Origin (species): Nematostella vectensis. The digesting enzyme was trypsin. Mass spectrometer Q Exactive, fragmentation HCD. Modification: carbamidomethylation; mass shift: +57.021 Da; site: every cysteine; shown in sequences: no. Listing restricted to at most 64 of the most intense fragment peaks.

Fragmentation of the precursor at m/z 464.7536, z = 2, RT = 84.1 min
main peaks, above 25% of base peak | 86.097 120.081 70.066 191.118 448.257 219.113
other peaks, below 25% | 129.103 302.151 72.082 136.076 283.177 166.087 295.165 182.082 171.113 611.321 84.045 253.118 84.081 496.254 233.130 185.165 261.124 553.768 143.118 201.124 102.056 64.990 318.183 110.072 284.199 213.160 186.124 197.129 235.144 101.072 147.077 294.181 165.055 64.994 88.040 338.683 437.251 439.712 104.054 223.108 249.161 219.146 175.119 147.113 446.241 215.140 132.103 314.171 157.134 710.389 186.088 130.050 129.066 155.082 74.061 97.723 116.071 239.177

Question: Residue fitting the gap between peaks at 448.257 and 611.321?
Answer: Observed 163.064, residue mass 163.063, matched to tyrosine (Y).

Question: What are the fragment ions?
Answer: y(1) at 166.087; y(2) at 294.181; y(4) at 448.257; y(5) at 611.321; y(6) at 710.389; b(2) at 219.113; b(3) at 318.183; a(2) at 191.118; int PGK at 283.177; int YPGK at 446.241; immonium P at 70.066; immonium V at 72.082; immonium K-NH3 at 84.081; immonium F at 120.081; immonium Y at 136.076

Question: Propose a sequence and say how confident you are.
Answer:
- AFVYPGKF	95%

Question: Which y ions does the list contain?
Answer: y1, y2, y4, y5 and y6.